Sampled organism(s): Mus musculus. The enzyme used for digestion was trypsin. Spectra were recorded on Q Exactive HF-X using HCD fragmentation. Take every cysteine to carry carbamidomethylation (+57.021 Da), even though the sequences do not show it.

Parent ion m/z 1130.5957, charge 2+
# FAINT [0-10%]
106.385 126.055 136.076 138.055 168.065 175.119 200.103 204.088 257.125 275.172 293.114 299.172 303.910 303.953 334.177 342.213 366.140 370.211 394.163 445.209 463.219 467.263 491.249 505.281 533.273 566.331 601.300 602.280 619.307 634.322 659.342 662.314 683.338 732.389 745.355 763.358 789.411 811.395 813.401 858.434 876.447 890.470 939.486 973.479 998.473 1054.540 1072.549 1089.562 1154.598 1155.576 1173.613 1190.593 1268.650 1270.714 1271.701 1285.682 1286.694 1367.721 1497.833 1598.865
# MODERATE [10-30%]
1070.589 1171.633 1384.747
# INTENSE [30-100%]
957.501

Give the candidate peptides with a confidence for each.
AQGLYETINVTIPAGIQTDQK (firm, 99%)

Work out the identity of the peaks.
immonium Y at 136.076; b2 at 200.103; b3 at 257.125; y2 at 275.172; int(YE) at 293.114; int(QGL) at 299.172; int(GLY) at 334.177; a4 at 342.213; b4 at 370.211; int(YET) at 394.163; int(GLYE) at 463.219; int(PAGIQ) at 467.263; y4 at 491.249; a5 at 505.281; b5 at 533.273; y5-H2O at 601.300; y5-NH3 at 602.280; y5 at 619.307; a6 at 634.322; b6 at 662.314; y6 at 732.389; b7-H2O at 745.355; b7 at 763.358; y7 at 789.411; b8-H2O at 858.434; b8 at 876.447; y9-H2O at 939.486; y9 at 957.501; y10 at 1070.589; b10 at 1089.562; y11-NH3 at 1154.598; y11 at 1171.633; b11 at 1190.593; y12 at 1270.714; b12-H2O at 1285.682; b12-H2O 13C at 1286.694; y13-NH3 at 1367.721; y13 at 1384.747; y14 at 1497.833; y15 at 1598.865